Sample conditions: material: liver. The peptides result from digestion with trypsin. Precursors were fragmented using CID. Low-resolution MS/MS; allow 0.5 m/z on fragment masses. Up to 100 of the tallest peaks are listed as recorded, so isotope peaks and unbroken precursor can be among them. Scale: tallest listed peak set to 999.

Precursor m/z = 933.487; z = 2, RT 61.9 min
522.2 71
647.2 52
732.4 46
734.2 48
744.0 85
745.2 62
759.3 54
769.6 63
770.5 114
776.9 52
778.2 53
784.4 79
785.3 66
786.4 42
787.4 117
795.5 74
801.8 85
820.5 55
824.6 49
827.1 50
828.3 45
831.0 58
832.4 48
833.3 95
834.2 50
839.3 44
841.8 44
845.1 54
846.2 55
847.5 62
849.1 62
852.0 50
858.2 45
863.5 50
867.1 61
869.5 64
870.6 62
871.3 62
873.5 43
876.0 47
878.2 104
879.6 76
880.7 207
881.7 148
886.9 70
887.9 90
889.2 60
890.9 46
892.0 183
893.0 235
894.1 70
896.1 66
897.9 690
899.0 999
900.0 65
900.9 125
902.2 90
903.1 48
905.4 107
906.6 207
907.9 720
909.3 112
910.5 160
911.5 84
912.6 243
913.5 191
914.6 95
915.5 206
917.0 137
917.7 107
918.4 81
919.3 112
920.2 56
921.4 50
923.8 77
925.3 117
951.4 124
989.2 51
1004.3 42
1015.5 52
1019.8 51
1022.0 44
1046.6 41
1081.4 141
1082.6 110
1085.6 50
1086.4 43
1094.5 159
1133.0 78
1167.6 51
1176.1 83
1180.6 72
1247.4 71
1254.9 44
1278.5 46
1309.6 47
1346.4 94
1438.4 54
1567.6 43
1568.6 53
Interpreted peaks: 647.2 -> y6 | 833.3 -> y7 | 834.2 -> y7 M+1 | 869.5 -> b7-NH3 | 925.3 -> prec-NH3++ | 1015.5 -> b8-H2O | 1081.4 -> y9 | 1082.6 -> y9 M+1 | 1180.6 -> y10 | 1309.6 -> y11 | 1567.6 -> y13
Rank 1: (+57.02)-LKEEEVTFWTQSLAK
Posterior probability: 0.35
Neutral mass: 1864.959 Da